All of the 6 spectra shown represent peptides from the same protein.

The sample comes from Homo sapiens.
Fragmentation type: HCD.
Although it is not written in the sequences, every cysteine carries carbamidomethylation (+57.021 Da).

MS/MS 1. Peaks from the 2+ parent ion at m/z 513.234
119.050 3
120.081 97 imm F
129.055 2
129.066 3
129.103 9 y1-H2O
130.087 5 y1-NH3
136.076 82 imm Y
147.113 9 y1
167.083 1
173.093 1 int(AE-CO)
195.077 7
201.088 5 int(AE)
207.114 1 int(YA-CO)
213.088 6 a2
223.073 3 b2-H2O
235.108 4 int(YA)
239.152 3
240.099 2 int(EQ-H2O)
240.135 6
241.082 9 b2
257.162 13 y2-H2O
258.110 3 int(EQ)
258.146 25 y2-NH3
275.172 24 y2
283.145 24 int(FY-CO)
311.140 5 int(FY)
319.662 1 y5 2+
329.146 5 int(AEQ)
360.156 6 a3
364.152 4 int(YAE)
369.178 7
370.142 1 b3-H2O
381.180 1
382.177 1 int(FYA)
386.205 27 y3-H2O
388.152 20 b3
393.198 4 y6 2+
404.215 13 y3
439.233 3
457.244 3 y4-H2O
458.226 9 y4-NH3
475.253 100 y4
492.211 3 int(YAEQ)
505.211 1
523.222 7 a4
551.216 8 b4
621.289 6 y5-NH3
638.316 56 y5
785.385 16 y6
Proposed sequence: [Gln->pyro-Glu]-QEFYAEQK
Est. probability: 99%

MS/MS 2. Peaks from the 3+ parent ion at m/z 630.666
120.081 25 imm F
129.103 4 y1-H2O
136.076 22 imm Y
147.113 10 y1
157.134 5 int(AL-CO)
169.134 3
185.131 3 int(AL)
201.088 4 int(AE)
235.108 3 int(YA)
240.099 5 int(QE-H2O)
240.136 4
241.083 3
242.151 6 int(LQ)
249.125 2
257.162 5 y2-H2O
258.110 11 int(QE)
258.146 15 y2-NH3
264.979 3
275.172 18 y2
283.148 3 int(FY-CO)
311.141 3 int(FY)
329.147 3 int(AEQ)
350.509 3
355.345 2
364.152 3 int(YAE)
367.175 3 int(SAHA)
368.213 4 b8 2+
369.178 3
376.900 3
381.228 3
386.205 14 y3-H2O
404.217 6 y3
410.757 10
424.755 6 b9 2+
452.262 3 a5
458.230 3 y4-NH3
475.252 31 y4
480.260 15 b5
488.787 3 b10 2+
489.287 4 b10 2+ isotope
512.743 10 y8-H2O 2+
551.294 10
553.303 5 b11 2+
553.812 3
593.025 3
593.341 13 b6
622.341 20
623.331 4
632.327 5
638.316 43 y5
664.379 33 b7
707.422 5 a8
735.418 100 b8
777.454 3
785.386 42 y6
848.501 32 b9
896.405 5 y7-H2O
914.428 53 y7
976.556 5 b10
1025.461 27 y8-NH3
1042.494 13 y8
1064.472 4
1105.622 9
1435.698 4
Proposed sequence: LSAHALAALQEFYAEQK
Est. probability: 99%

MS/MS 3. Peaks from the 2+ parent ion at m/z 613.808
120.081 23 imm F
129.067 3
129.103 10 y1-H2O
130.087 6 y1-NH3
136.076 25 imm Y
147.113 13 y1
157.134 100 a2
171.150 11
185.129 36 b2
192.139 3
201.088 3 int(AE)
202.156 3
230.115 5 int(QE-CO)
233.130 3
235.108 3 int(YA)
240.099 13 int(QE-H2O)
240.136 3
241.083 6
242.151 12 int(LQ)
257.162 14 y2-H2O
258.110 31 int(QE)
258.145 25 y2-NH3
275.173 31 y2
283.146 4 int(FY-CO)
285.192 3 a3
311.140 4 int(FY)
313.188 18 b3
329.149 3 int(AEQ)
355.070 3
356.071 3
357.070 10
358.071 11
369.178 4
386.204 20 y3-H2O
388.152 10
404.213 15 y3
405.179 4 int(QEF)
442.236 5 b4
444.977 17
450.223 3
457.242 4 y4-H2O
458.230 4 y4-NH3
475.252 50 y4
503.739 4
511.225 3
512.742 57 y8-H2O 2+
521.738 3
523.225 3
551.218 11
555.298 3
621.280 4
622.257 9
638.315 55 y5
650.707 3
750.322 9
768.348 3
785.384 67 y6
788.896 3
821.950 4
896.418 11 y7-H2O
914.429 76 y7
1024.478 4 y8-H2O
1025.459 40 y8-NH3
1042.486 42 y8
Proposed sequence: ALQEFYAEQK
Est. probability: 99%

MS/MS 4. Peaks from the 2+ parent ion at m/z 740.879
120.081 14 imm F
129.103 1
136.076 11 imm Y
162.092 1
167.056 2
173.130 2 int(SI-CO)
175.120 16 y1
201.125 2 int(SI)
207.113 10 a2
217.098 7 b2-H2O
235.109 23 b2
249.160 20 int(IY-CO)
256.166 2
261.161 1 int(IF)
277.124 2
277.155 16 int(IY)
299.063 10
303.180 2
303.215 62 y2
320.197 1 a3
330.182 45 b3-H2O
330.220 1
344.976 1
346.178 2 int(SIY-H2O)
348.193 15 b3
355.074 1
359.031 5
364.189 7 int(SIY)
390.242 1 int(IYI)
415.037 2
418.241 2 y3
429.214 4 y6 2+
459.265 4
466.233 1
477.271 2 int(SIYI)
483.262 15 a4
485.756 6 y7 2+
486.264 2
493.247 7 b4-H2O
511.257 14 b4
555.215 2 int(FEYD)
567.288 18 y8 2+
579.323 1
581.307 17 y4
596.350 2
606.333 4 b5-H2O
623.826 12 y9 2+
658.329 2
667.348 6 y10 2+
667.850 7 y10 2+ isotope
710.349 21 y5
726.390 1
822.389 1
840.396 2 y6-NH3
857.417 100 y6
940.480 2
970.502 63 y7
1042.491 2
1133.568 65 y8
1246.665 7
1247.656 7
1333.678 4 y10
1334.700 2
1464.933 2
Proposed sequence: FSIYIFEYDKR
Est. probability: 99%

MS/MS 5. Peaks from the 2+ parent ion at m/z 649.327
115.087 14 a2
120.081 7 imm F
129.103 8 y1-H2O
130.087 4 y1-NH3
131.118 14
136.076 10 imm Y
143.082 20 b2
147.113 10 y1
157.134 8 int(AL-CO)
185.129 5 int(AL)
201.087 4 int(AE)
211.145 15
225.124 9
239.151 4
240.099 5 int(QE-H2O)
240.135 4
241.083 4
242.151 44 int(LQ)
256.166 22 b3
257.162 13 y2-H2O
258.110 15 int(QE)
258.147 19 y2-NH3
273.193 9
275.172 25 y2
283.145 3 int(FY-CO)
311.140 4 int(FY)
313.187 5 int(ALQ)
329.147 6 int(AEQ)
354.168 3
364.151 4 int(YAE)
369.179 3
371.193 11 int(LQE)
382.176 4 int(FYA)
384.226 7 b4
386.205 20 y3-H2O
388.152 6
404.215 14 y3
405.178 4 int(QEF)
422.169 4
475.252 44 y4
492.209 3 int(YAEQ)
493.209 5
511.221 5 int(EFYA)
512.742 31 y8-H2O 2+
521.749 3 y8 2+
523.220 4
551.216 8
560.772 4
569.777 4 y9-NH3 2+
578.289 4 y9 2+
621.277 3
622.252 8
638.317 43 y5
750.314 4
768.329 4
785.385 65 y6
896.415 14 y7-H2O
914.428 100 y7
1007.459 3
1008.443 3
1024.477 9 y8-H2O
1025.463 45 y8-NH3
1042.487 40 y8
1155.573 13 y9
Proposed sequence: AALQEFYAEQK
Est. probability: 99%

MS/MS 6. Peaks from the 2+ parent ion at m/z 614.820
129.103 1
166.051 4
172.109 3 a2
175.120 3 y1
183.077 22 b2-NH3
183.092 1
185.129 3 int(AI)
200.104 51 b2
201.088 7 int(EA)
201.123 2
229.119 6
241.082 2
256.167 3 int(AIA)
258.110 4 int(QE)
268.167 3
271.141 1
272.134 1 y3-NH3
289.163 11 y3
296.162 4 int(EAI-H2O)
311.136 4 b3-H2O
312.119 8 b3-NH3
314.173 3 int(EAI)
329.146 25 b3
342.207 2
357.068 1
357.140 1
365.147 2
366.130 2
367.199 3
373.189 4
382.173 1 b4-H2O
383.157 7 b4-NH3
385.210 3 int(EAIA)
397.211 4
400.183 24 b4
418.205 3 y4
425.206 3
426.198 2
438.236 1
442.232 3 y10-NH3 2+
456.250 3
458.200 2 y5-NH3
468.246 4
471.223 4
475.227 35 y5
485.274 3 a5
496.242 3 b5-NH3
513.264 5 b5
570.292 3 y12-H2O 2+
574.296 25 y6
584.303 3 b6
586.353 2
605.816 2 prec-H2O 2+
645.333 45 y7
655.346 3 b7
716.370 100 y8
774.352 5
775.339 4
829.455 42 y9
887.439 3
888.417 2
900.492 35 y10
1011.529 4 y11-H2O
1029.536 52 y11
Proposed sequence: AQEAIAAVGEGGR
Est. probability: 99%

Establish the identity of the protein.
EEF1A lysine methyltransferase 1 (EEF1AKMT1, Q8WVE0).

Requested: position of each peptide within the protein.
LSAHALAALQEFYAEQK (12-28), AALQEFYAEQK (18-28), ALQEFYAEQK (19-28), QEFYAEQK (21-28), AQEAIAAVGEGGR (64-76), FSIYIFEYDKR (97-107).

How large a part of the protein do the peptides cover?
They account for 41 of the protein's 214 residues (19%).